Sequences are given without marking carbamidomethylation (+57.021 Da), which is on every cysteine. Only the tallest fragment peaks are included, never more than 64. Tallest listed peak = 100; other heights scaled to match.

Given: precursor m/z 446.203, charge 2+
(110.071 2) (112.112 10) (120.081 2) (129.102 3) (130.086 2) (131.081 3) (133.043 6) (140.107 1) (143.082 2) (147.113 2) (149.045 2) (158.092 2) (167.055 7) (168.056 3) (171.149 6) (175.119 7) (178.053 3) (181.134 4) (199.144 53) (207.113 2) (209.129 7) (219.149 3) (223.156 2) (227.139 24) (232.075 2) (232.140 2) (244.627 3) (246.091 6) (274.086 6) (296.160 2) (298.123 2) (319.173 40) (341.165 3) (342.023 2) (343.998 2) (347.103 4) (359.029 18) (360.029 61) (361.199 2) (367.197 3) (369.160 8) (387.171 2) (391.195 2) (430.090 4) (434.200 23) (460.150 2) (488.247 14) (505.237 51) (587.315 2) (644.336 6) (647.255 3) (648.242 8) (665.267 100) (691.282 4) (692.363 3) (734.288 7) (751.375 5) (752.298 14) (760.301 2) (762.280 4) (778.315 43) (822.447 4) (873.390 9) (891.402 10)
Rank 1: [Delta:H(2)C(2)]-LSCNDTR (0.80)
Assignments:
y1 +R 175.119
y3 +DT 391.195
y4 +N 505.237
y5 +C 665.267
y6 +S 752.298
b1 +[Delta:H(2)C(2)]-L 140.107
b2 +S 227.139
b3 +C 387.171
y1-NH3 158.092
y5-H2O 647.255
y5-NH3 648.242
y6-H2O 734.288
b2-H2O 209.129
b3-H2O 369.160
a1 112.112
a2 199.144
precursor 891.402
imm C(cam) 133.043

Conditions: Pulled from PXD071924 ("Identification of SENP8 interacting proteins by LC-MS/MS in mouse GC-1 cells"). The sample under study is from Mus musculus. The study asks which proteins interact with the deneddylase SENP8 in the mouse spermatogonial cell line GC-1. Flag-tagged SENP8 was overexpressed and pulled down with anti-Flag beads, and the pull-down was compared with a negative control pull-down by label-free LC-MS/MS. Experimental condition: strain: GC-1 spermatogonial cell line; material: cell lysate; extract: anti-Flag immunoprecipitation, in-gel digest. Protein cleavage by trypsin. Acquisition was done on Orbitrap Fusion Lumos. Fragments with a clear isotope pattern were recalculated as singly charged ions.